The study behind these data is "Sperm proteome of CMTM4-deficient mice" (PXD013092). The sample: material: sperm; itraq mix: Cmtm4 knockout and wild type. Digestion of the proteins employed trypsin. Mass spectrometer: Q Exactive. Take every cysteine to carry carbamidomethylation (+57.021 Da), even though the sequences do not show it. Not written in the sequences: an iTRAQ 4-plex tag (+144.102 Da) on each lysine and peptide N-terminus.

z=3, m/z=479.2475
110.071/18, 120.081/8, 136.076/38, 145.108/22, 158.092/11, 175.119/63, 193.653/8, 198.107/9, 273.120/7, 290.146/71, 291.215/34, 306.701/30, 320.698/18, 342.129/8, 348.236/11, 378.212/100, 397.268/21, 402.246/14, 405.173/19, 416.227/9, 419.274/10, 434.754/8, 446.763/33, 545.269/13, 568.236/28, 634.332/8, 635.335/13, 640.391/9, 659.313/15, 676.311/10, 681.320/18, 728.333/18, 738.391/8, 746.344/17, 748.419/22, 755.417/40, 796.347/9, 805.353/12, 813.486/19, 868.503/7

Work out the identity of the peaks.
175.119 = y1 +R | 290.146 = y2 +D | 405.173 = y3 +N[Deamidated] | 568.236 = y4 +Y | 681.320 = y5 +L | 796.347 = y6 +D | 640.391 = b4 | 320.698 = b4++ | 755.417 = b5 +D | 378.212 = b5++ | 868.503 = b6 +L | 434.754 = b6++ | 158.092 = y1-NH3 | 273.120 = y2-NH3 | 397.268 = b2-NH3 | 738.391 = b5-NH3 | 342.129 = int(PED) | 136.076 = imm(Y) | 145.108 = tag ion

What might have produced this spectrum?
RLPEDLYN[Deamidated]DR
Reliability: very high, 99%

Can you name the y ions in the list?
y1, y2, y3, y4, y5 and y6.

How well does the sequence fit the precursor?
m/z calculated: 479.2481. Resulting error: -1.3 ppm.

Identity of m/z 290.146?
What appears at m/z 290.146 is y2, namely the last 2 residues (DR), charge 1+.